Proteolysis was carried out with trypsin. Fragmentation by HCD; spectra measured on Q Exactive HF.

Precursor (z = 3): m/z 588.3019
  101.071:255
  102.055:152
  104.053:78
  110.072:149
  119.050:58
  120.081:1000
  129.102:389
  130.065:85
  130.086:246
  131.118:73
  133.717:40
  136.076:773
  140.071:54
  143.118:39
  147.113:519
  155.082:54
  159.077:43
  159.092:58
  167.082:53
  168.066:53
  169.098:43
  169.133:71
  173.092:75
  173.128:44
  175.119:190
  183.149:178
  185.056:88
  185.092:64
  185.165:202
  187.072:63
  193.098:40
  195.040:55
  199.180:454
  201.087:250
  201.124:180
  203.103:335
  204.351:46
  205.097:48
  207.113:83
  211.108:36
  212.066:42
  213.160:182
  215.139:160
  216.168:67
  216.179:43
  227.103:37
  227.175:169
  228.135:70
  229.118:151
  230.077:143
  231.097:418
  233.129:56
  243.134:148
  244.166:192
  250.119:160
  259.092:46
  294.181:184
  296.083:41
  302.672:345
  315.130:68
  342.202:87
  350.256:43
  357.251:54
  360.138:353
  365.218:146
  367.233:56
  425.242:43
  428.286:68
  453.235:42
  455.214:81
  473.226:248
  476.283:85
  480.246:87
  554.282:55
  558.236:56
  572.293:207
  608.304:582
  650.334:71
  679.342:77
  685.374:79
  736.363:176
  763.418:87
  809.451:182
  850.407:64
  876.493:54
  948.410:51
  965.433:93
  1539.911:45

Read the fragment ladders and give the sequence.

Charge 3+ and m/z 588.3019 put the neutral mass of the precursor at 1761.884 Da.

Reading from the C-terminal end, the y series starts at water plus a proton (19.018):
y1 147.113: +128.095 = K
y2 294.181: +147.068 = F
y3 365.218: +71.037 = A
y4 480.246: +115.028 = D
y? 608.304: +128.058 = perhaps Q, or A + G (order unknown)
y? 679.342: +71.038 = A
y? 736.363: +57.021 = G
y? 850.407: +114.044 = N
y? 965.433: +115.026 = D
From the end of the y ladder to the whole peptide (MH+): 797.46 = unidentified residues

b ladder from the N-terminus, baseline proton = 1.007:
b2 231.097: +230.090 = perhaps E + T, or M + V (order unknown)
b3 360.138: +129.041 = E
b4 473.226: +113.088 = L/I
b5 572.293: +99.067 = V
b6 685.374: +113.081 = L/I

Given the precursor mass, the b ion at 685.374 and the y ion at 965.433 break bonds that are 113.09 apart: L/I

These steps get as far as [gap 230.090]ELVLLDNGA[gap 128.058]DAFK, leaving the gaps open. Any L could be I.

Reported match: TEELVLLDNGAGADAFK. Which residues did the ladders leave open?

Gap 230.090 -> TE (230.090)
Gap 128.058 -> GA (128.059)
Calculated mass 1761.878 Da; observed 1761.884 Da.

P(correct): 99%
Labelled peaks:
120.081,Imm-F
608.304,y6
147.113,y1
231.097,b2
129.102,y1-H2O
360.138,b3
203.103,a2
473.226,b4
130.086,y1-NH3
572.293,b5
294.181,y2
736.363,y8
102.055,Imm-E
365.218,y3
965.433,y10
480.246,y4
342.202,internal ELV
455.214,b4-H2O
685.374,b6
679.342,y7
315.130,internal AGAD
850.407,y9
554.282,b5-H2O
948.410,y10-NH3